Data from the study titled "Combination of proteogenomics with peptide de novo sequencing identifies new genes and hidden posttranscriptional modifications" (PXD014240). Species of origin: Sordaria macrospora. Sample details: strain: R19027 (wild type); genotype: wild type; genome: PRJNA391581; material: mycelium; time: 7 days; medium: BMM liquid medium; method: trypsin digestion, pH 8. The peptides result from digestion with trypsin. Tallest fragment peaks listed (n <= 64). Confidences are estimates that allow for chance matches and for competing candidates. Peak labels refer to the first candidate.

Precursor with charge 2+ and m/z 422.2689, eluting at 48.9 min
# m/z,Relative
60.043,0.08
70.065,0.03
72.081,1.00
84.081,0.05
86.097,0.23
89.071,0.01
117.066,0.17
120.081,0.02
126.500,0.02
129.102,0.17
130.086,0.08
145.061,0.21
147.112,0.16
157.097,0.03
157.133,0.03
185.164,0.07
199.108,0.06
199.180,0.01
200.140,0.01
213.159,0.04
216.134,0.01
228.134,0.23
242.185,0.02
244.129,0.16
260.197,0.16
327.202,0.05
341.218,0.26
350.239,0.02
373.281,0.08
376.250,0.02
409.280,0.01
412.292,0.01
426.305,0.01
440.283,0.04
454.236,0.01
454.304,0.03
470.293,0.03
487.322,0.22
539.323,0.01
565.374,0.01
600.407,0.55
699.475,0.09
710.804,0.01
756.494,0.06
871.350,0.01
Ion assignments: 147.112 is y1 +K; 260.197 is y2 +L; 373.281 is y3 +L; 487.322 is y4 +N; 600.407 is y5 +L; 699.475 is y6 +V; 350.239 is y6²⁺; 756.494 is y7 +G; 145.061 is b2 +SG; 244.129 is b3 +V; 129.102 is y1-H2O; 130.086 is y1-NH3; 242.185 is y2-H2O; 470.293 is y4-NH3; 117.066 is a2; 216.134 is a3; 157.097 is internal GV; 185.164 is internal VL-CO; 200.140 is internal LN-CO; 213.159 is internal VL; 228.134 is internal LN; 327.202 is internal VLN; 341.218 is internal LNL; 440.283 is internal VLNL; 454.304 is internal LNLL; 72.081 is imm V; 84.081 is imm K-NH3; 86.097 is imm L/I
Putative IDs:
#1 SGVLNLLK [near certain, 99%]
Modified residues: none
Mass error: +0.8 ppm
Explained intensity: 92%
Protein: Aminopeptidase (SMACR_00380, A0A8S8ZP02)
Position in protein: 687-694
Protein's organism: Sordaria macrospora
Measured neutral mass: 842.523 Da
Peptide ends: one end was not made by the enzyme
Stretches of unproven order: none